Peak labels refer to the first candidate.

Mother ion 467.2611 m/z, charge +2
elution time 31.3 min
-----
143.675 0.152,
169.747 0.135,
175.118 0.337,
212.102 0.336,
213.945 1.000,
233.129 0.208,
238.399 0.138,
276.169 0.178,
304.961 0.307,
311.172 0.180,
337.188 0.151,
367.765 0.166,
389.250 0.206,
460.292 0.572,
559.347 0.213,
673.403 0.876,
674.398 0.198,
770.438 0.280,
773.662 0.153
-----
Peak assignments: y1 = 175.118, y2 = 276.169, y3 = 389.250, y4 = 460.292, y5 = 559.347, y6 = 673.403, y7 = 770.438, a2 = 233.129, internal PN = 212.102, internal PNV = 311.172
ID: YPNVAITR, 0.99
Modifications: none; Elemental formula: C42H68N12O12; Precursor mass error: -0.3 ppm; Share of listed intensity explained: 59%; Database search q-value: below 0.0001; Protein match: Universal stress protein Rv2623 (Rv2623, P9WFD7); Protein's organism: Mycobacterium tuberculosis; Order not shown by the fragments: none

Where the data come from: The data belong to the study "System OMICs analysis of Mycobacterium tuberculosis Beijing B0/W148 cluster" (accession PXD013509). The sample under study is from Mycobacterium tuberculosis. The sample: material: cells; medium: Middlebrook 7H9 with OADC; extract: whole-cell lysate, in-gel trypsin digest. Peptides were produced with trypsin as the protease. The mass spectrometer was Q Exactive.